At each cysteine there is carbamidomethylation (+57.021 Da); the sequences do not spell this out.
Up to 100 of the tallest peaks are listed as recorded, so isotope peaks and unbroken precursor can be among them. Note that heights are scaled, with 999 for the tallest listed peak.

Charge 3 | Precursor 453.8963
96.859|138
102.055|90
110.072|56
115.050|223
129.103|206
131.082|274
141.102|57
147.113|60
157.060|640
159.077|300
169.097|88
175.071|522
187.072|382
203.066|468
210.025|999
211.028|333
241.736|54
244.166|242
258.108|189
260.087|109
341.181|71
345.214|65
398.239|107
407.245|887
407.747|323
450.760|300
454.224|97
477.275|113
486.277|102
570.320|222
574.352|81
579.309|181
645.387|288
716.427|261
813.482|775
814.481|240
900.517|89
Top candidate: SDGEASPAATKTPK, secure
Modified residues: none; Formula: C56H94N16O23; Calculated mass: 1358.6678 Da; Mass error: -0.5 ppm; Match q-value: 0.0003; Observed mass: 1358.667 Da; Order not fixed by the main ion series: S1-D2, T10-K11
Assigned peaks: y1 (147.113) | y2 (244.166) | y3 (345.214) | y5 (574.352) | y6 (645.387) | y7 (716.427) | y8 (813.482) | y8++ (407.245) | y9 (900.517) | y9++ (450.760) | y10++ (486.277) | y12++ (579.309) | b2 (203.066) | b3 (260.087) | y1-H2O (129.103) | y8-H2O++ (398.239) | y10-H2O++ (477.275) | a2 (175.071) | internal-AS-CO (131.082) | internal-PA-CO (141.102) | internal-AS (159.077) | internal-PA (169.097) | internal-GE (187.072) | internal-GEA (258.108) | internal-PAAT (341.181) | internal-PAATKT (570.320) | immonium E (102.055) | y8++ isotope (407.747) | y8 isotope (814.481)

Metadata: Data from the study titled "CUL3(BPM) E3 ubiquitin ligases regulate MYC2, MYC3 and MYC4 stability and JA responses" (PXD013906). Sample organism: Arabidopsis thaliana. The study asks which proteins associate with the BPM substrate adaptors of CUL3-based E3 ubiquitin ligases that regulate the jasmonate transcription factors MYC2, MYC3 and MYC4. GFP-BPM6 complexes were immunoprecipitated from transgenic Arabidopsis seedlings with anti-GFP beads, with anti-HA beads as negative controls, in biological duplicates each split into three affinity purification replicates. Sample details: material: seedlings; genotype: 35S:GFP-BPM6 overexpression; extract: co-immunoprecipitation. Enzyme used for proteolysis: trypsin. Note that the instrument was Q Exactive.